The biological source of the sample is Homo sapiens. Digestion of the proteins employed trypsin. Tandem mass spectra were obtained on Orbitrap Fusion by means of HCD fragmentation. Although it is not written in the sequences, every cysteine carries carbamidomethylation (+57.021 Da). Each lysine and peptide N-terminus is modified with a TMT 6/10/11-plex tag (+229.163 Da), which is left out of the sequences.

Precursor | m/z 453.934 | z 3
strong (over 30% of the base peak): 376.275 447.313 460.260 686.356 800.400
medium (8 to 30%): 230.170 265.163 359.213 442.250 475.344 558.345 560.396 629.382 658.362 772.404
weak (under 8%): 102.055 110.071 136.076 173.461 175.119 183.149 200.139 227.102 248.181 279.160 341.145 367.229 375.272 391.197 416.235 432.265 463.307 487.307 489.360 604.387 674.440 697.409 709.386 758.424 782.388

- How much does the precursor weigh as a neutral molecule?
  Mass (neutral) 1358.780 Da, computed as (m/z − 1.00728) × 3.

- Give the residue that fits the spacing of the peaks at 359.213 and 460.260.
  Peak-to-peak difference 101.047; matches threonine (T), residue mass 101.048.

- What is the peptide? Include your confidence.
  ETPENLAK
P(correct): 99%

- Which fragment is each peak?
  102.055 = E immonium, 227.102 = int. PE, 230.170 = tag ion, 341.145 = int. PEN, 359.213 = b1, 376.275 = y1, 432.265 = a2, 442.250 = b2-H2O, 447.313 = y2, 460.260 = b2, 560.396 = y3, 658.362 = a4, 674.440 = y4, 686.356 = b4, 772.404 = a5, 782.388 = b5-H2O, 800.400 = b5